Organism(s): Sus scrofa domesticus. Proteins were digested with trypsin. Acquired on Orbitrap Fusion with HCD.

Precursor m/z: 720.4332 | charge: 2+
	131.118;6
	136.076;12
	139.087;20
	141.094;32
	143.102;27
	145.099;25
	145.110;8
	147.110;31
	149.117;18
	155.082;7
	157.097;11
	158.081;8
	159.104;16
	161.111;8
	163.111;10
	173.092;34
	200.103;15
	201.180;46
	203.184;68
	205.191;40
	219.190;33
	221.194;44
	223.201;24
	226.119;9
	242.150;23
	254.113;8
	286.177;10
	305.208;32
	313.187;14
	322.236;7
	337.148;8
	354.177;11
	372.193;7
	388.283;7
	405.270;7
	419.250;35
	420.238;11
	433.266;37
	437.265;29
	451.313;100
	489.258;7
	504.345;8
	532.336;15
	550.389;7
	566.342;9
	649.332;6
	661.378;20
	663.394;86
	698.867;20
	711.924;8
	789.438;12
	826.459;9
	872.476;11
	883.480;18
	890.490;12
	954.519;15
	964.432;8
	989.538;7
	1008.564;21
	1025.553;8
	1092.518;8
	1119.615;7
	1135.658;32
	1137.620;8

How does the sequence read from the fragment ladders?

The neutral mass is 1438.852 Da for the 2+ precursor at m/z 720.4332.

The b series is read from the N-terminus and starts from a proton (1.007):
b1 419.250: +418.243 = N with the terminal +304.21
b2 532.336: +113.086 = L/I
b3 661.378: +129.042 = E
b4 789.438: +128.060 = Q
b5 890.490: +101.052 = T
Taking water and the last b ion from MH+ leaves 531.36 = a gap (could be K(+304.21) + V, in either order)

These steps get as far as [iTRAQ8plex]-NLEQT[531.36], leaving the gaps open. Leu and Ile weigh the same, so both are written L.

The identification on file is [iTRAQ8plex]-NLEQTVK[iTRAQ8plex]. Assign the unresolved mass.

- VK[iTRAQ8plex]: calculated 531.369, observed 531.36
The whole peptide comes to 1438.861 Da, against 1438.852 measured.

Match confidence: secure
Peaks accounted for:
451.313	y1
419.250	b1
661.378	b3
532.336	b2
789.438	b4
890.490	b5
872.476	b5-H2O
711.924	precursor-NH3++
504.345	a2
989.538	b6
550.389	y2